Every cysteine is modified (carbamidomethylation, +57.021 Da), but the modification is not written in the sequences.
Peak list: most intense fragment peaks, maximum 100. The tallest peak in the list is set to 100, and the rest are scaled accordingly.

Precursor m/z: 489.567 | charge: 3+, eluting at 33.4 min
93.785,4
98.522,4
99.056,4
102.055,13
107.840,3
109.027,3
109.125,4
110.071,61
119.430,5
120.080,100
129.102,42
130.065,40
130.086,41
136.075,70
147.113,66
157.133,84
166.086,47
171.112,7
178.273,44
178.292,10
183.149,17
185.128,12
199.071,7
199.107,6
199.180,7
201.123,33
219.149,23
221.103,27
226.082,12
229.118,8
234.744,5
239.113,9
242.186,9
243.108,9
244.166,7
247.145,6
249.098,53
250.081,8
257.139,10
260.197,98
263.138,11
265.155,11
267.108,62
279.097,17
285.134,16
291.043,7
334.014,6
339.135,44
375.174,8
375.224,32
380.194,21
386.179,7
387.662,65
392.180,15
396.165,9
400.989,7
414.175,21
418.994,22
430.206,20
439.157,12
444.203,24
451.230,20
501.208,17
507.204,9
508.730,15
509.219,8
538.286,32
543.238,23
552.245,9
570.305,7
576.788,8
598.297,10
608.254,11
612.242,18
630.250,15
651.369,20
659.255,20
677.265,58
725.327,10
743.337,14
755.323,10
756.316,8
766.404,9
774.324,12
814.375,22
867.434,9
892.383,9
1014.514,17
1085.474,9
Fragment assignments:
mz,ion
120.080,immonium F
387.662,b7++
110.071,immonium H
677.265,b6
166.086,y1
339.135,b6++
221.103,b2-H2O
444.203,b8++
543.238,b10-H2O++
659.255,b6-H2O
508.730,b9++
102.055,immonium E
774.324,b7
439.157,internal HEGD
265.155,y2
1085.474,b10-H2O
239.113,b2
552.245,b10++
756.316,b7-H2O
247.145,y2-H2O
What it could be:
* HTHEGDPLESVVF, near certain, 99%
Modifications: none | Elemental formula: C65H95N17O22 | Calculated mass: 1465.6838 Da | Intensity explained: 31% | Bond coverage: 8 of 12 | Protein's organism: Homo sapiens | Observed mass: 1465.679 Da

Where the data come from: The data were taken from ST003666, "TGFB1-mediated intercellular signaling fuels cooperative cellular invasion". Taxonomy: Homo sapiens. Conditioned media from leader and follower cultures; label-free LC-MS/MS proteomics on Orbitrap Fusion Lumos, searched against human UniProtKB/Swiss-Prot. Conditions of this sample: material: conditioned medium; strain: leader subpopulation. Enzyme used for proteolysis: trypsin. Data were collected with HCD fragmentation on Thermo Orbitrap Fusion Lumos Tribrid.